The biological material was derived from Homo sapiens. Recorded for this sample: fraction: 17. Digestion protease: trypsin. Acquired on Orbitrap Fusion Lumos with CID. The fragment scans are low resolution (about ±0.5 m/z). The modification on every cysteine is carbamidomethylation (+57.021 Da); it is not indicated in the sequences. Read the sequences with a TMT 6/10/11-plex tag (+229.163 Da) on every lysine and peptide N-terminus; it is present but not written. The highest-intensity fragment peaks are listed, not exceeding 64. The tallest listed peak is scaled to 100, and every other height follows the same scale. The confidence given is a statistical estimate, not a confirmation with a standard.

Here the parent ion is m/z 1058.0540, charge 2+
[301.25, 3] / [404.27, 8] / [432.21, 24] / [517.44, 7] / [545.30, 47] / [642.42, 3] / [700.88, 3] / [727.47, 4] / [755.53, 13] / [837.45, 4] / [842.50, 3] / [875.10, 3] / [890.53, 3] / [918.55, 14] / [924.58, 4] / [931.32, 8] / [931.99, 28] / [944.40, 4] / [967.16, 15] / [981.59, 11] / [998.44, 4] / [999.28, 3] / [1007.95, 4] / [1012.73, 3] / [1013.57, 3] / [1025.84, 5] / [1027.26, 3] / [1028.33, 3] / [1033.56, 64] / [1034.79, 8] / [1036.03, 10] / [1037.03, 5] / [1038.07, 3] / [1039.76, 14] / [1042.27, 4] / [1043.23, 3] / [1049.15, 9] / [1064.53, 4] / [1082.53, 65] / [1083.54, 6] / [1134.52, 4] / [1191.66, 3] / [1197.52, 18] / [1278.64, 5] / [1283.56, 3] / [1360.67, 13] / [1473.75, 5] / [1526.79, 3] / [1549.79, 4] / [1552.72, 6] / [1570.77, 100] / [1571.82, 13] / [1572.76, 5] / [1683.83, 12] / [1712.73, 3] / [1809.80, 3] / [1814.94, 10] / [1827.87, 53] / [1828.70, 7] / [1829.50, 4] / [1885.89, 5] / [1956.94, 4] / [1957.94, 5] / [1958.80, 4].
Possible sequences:
1) AMLPLYDTGSGTIYDLR | 0.99
Modified residues: only the fixed ones | Molecular formula: C92[13C]4H152N21[15N]O29S | Error: +0.6 ppm | Matched intensity: 76% | Cleavages seen: 13 of 16 | From protein: D-glucuronyl C5-epimerase (GLCE, O94923) | Protein positions: 547-563 | Taxon: Homo sapiens | Residues the ladder does not order: G11-I13, L16-R17
Fragment assignments: b1 at 301.25, a2 at 404.27, b2 at 432.21, a3 at 517.44, b3 at 545.30, b4 at 642.42, a5 at 727.47, b5 at 755.53, y7 at 837.45, y15 2+ at 842.50, a6 at 890.53, b6 at 918.55, y8 at 924.58, y9 at 981.59, b7 at 1033.56, p-H2O 2+ at 1049.15, y10-H2O at 1064.53, y10 at 1082.53, y10 M+1 at 1083.54, b8 at 1134.52, b9 at 1191.66, y11 at 1197.52, b10 at 1278.64, y12 at 1360.67, y13 at 1473.75, b13 at 1549.79, y14-H2O at 1552.72, y14 at 1570.77, y14 M+1 at 1571.82, y15 at 1683.83, b14 at 1712.73, b15-H2O at 1809.80, y16 at 1814.94, b15 at 1827.87, b15 M+1 at 1828.70